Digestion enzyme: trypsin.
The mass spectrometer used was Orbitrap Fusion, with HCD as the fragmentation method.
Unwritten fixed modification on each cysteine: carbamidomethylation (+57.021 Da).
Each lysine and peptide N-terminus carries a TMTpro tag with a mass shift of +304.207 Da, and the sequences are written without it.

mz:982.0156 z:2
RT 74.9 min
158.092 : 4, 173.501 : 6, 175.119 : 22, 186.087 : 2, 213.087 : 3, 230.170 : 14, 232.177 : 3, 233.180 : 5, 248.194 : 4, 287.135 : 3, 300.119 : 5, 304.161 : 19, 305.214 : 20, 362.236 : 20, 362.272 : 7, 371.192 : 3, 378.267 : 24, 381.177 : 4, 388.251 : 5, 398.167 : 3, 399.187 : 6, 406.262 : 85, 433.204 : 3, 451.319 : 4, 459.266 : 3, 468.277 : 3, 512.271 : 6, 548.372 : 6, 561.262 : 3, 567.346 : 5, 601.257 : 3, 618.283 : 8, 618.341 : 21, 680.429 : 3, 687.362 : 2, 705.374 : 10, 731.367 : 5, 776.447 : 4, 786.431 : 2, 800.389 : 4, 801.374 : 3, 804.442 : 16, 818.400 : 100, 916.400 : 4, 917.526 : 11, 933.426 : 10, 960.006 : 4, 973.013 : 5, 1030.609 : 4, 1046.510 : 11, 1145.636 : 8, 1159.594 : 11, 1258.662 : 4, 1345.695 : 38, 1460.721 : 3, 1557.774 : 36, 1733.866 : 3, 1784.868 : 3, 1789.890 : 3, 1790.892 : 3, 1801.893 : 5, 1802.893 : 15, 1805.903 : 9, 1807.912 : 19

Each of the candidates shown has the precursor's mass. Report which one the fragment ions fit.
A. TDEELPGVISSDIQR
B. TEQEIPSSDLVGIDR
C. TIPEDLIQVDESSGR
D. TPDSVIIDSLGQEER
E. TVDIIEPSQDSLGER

D, sequence TPDSVIIDSLGQEER.

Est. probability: 99%
Fragment ions: 158.092 = y1-NH3, 175.119 = y1, 186.087 = int(GQ), 213.087 = int(PD), 287.135 = y2-NH3, 300.119 = int(PDS), 304.161 = y2, 305.214 = tag ion, 378.267 = a1, 399.187 = int(PDSV), 406.262 = b1, 433.204 = y3, 512.271 = int(PDSVI), 561.262 = y4, 601.257 = y5-NH3, 618.283 = y5, 618.341 = b3, 687.362 = b4-H2O, 705.374 = b4, 731.367 = y6, 776.447 = a5, 786.431 = b5-H2O, 800.389 = y7-H2O, 801.374 = y7-NH3, 804.442 = b5, 818.400 = y7, 916.400 = y8-NH3, 917.526 = b6, 933.426 = y8, 973.013 = precursor-H2O++, 1030.609 = b7, 1046.510 = y9, 1145.636 = b8, 1159.594 = y10, 1258.662 = y11, 1345.695 = y12, 1460.721 = y13, 1557.774 = y14